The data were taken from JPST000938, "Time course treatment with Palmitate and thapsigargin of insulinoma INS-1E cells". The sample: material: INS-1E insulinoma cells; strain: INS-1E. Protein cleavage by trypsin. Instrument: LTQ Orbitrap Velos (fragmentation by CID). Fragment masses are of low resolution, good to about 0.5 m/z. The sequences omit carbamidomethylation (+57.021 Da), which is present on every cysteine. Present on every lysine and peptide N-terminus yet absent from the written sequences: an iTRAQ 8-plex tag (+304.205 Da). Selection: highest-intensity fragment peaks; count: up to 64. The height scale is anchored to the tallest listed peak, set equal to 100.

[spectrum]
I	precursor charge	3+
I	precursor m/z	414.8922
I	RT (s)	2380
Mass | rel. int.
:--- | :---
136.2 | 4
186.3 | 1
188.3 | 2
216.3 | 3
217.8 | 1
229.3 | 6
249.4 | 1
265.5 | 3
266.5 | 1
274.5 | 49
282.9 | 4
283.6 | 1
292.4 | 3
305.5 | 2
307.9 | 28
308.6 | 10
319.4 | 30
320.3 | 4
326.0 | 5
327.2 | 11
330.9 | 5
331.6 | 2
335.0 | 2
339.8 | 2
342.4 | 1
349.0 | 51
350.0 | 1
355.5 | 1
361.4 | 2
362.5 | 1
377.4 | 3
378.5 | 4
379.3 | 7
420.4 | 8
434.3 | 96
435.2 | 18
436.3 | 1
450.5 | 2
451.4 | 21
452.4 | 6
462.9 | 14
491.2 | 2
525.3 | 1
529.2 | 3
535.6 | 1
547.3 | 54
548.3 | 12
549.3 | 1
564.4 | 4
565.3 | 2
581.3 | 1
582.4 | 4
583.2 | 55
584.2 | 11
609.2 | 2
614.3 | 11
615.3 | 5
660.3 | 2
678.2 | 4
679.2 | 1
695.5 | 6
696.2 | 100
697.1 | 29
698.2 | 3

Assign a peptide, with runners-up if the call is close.
DYLIDGSR
How sure: 98%
Could also be: none found

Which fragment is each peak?
319.4 = y3, 434.3 = y4, 547.3 = y5, 274.5 = y5++, 330.9 = y6++, 420.4 = b1, 583.2 = b2, 696.2 = b3, 349.0 = b3++, 462.9 = b5++, 136.2 = Imm-Y, 435.2 = y4 13C, 548.3 = y5 13C, 584.2 = b2 13C, 697.1 = b3 13C

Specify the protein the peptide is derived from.
Vinculin (Vcl, P85972, Rattus norvegicus), residues 106 to 113.

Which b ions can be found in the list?
b1, b2, b3 and b5.

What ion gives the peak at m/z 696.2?
m/z 696.2 is due to b3, that is, the first 3 residues (DYL), charge 1+.